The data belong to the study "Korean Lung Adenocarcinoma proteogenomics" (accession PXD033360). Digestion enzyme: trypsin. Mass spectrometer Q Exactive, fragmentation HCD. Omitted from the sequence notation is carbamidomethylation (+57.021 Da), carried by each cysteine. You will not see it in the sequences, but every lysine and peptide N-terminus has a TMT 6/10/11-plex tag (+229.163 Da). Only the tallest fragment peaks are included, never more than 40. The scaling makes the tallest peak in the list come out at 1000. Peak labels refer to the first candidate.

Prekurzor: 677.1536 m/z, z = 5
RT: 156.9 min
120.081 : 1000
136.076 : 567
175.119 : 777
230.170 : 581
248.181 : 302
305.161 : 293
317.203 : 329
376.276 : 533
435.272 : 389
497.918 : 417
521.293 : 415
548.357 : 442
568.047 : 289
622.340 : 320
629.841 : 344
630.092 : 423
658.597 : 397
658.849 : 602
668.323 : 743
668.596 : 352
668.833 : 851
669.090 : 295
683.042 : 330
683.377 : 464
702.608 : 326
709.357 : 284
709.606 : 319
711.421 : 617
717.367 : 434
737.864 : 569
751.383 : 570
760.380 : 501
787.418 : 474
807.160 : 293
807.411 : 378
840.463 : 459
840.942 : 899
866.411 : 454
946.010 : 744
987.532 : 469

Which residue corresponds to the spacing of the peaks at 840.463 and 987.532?
Observed 147.069, residue mass 147.068, matched to phenylalanine (F).

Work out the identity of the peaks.
mz,ion
175.119,y1 +R
435.272,y3 +IF
548.357,y4 +I
711.421,y5 +Y
840.463,y6 +E
987.532,y7 +F
840.942,y13^2
946.010,y15^2 +PI
683.042,y16^3 +R
787.418,y19^3 +PTD
317.203,b1 +S
521.293,b3 +FG
622.340,b4 +T
751.383,b5 +E
866.411,b6 +D
668.323,b10^2
497.918,b11^3 +R
305.161,y2-NH3
737.864,b11-NH3^2
120.081,immonium F
136.076,immonium Y
230.170,tag ion
683.377,y16^3 isotope

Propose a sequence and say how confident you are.
1) SFGTEDRPTDRPIPPRDEVFEYIIFR (0.99)

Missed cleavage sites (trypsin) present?
No cut occurred after R16, so the count is 1.

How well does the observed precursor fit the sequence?
We calculate m/z 677.1544, so the error is -1.2 ppm.